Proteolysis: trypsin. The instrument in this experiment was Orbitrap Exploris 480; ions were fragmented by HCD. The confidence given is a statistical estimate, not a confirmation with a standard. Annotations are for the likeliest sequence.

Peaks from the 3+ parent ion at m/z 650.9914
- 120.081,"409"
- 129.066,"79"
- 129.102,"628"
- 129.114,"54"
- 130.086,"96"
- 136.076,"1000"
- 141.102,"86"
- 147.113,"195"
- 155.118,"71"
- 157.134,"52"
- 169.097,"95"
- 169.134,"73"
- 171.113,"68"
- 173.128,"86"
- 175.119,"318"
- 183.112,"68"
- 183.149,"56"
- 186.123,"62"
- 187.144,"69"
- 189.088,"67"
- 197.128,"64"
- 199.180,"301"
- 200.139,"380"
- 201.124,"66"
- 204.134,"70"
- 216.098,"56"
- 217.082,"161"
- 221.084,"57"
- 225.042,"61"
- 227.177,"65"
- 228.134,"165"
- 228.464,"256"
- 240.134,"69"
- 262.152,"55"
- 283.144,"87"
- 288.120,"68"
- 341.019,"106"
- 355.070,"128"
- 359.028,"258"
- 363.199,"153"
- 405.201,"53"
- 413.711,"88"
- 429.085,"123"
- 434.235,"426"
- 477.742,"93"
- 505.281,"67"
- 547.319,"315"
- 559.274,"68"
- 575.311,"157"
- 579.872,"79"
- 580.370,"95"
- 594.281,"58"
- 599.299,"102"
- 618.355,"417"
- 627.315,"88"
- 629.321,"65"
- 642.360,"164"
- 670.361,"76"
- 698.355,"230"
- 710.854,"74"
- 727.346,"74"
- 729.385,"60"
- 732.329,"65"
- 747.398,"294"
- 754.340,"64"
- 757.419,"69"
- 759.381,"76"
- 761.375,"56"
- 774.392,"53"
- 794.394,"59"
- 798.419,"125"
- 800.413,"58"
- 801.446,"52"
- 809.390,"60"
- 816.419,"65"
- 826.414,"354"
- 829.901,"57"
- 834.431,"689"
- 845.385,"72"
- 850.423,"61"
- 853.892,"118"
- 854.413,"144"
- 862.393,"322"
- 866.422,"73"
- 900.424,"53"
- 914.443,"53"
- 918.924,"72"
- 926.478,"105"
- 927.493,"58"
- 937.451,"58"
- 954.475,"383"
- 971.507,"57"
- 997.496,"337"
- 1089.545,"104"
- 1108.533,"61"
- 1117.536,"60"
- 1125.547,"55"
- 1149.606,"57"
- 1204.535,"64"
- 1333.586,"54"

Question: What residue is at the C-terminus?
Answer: R = arginine.

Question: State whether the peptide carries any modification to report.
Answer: No modifications to list.

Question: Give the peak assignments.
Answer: 175.119 is y1 | 363.199 is y3 | 434.235 is y4 | 547.319 is y5 | 618.355 is y6 | 747.398 is y7 | 834.431 is y8 | 997.496 is y9 | 1125.547 is y10 | 727.346 is y13++ | 228.134 is b2 | 627.315 is b5 | 698.355 is b6 | 826.414 is b7 | 413.711 is b7++ | 954.475 is b8 | 477.742 is b8++ | 1117.536 is b9 | 559.274 is b9++ | 729.385 is y7-H2O | 816.419 is y8-H2O | 1108.533 is y10-NH3 | 809.390 is b7-NH3 | 405.201 is b7-NH3++ | 937.451 is b8-NH3 | 594.281 is b10-NH3++ | 829.901 is b15-NH3++ | 200.139 is a2 | 670.361 is a6 | 798.419 is a7 | 926.478 is a8 | 1089.545 is a9 | 189.088 is int. ST | 217.082 is int. SE | 288.120 is int. SEA | 129.114 is immonium R | 136.076 is immonium Y

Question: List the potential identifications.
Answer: NLNREAQQYSEALASTR
Chance of being right: 0.99
Competing matches: n/a

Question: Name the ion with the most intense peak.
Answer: The identity of the m/z 136.076 peak is immonium Y: the immonium ion of tyrosine.